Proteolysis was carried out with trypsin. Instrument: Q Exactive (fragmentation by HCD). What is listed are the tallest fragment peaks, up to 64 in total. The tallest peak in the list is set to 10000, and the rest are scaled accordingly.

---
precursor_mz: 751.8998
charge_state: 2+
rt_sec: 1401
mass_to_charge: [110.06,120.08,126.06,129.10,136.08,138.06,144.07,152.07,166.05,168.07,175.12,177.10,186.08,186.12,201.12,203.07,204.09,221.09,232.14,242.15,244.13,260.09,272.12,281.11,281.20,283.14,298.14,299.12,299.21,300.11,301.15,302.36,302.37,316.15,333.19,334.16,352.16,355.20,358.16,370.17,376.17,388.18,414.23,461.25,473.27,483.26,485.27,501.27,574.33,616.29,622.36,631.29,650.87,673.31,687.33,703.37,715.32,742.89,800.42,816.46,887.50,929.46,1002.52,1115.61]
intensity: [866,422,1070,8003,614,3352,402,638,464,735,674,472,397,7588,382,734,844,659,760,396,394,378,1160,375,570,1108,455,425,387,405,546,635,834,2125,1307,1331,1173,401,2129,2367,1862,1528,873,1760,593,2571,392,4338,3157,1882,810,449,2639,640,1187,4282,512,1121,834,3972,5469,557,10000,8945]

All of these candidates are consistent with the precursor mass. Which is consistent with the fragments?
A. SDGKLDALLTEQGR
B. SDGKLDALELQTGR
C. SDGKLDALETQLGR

B: SDGKLDALELQTGR. Matching b and y ions: 16 for A, 20 for B and 18 for C.

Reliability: 99%
Identified fragments: 175.12 y1 +R; 232.14 y2 +G; 333.19 y3 +T; 461.25 y4 +Q; 574.33 y5 +L; 703.37 y6 +E; 816.46 y7 +L; 887.50 y8 +A; 1002.52 y9 +D; 1115.61 y10 +L; 622.36 y11^2 +K; 650.87 y12^2 +G; 203.07 b2 +SD; 260.09 b3 +G; 388.18 b4 +K; 501.27 b5 +L; 616.29 b6 +D; 687.33 b7 +A; 800.42 b8 +L; 929.46 b9 +E; 370.17 b4-18; 483.26 b5-18; 473.27 a5; 742.89 prec-18^2; 186.12 GK internal; 242.15 LQ internal; 299.21 GKL internal; 301.15 DGK internal; 414.23 DGKL internal